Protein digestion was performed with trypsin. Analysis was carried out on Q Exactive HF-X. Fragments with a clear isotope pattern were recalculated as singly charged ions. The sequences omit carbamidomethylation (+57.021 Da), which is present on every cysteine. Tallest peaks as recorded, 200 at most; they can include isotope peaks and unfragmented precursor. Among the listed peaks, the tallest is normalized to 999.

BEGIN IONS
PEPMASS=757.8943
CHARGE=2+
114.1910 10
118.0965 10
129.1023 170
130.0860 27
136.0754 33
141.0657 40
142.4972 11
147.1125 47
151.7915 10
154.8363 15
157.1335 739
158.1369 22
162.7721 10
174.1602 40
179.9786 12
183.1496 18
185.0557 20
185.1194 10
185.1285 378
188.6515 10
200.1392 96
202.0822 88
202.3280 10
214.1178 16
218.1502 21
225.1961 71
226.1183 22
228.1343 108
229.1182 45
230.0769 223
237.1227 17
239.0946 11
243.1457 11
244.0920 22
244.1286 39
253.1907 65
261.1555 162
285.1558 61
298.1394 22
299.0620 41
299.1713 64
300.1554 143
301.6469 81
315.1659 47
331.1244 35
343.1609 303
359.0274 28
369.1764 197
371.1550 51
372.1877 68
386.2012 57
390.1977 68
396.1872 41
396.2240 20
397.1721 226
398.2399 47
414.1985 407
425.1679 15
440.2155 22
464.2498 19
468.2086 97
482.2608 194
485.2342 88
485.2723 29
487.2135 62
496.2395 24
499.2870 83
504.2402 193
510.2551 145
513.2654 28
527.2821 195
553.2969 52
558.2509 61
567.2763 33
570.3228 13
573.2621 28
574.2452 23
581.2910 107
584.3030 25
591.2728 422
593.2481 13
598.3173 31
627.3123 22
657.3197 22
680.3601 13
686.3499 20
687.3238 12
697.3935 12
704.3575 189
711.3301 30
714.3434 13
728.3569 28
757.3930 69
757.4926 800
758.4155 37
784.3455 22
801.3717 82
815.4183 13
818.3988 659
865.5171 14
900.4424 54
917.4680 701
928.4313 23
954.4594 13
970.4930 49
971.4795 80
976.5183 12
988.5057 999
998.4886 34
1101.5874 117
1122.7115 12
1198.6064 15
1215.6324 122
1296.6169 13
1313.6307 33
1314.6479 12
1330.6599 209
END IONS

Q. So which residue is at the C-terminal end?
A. Lysine, written K.

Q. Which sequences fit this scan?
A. AIDNLAVNLSNENK
Est. probability: 0.99

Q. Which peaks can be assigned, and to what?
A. 988.5057 = y9 | 157.1335 = a2 | 917.4680 = y8 | 818.3988 = y7 | 591.2728 = y5 | 414.1985 = b4 | 185.1285 = b2 | 343.1609 = int IDN | 397.1721 = b4-NH3 | 230.0769 = int DN | 1330.6599 = y12 | 527.2821 = b5 | 504.2402 = y4 | 704.3575 = y6 | 129.1023 = y1-H2O | 261.1555 = y2 | 510.2551 = b5-NH3 | 300.1554 = b3 | 1215.6324 = y11 | 1101.5874 = y10 | 228.1343 = int NL | 581.2910 = b6-NH3 | 200.1392 = int NL-CO | 202.0822 = int SN | 499.2870 = a5 | 801.3717 = y7-NH3 | 971.4795 = y9-NH3 | 390.1977 = y3 | 372.1877 = y3-H2O | 299.1713 = int NLA | 487.2135 = y4-NH3 | 285.1558 = int AVN | 386.2012 = a4 | 900.4424 = y8-NH3 | 970.4930 = y9-H2O | 147.1125 = y1 | 315.1659 = int NLS | 398.2399 = int NLAV | 229.1182 = int ID | 396.1872 = b4-H2O | 244.1286 = y2-NH3 | 331.1244 = int SNE | 1313.6307 = y12-NH3 | 598.3173 = b6 | 573.2621 = y5-H2O | 130.0860 = y1-NH3 | 574.2452 = y5-NH3 | 657.3197 = y12-NH3 2+ | 158.1369 = a2 isotope | 244.0920 = int NE | 686.3499 = y6-H2O | 214.1178 = int VN | 1198.6064 = y11-NH3 | 570.3228 = a6 | 680.3601 = b7-NH3 | 687.3238 = y6-NH3 | 697.3935 = b7 | 243.1457 = y2-H2O

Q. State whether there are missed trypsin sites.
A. No.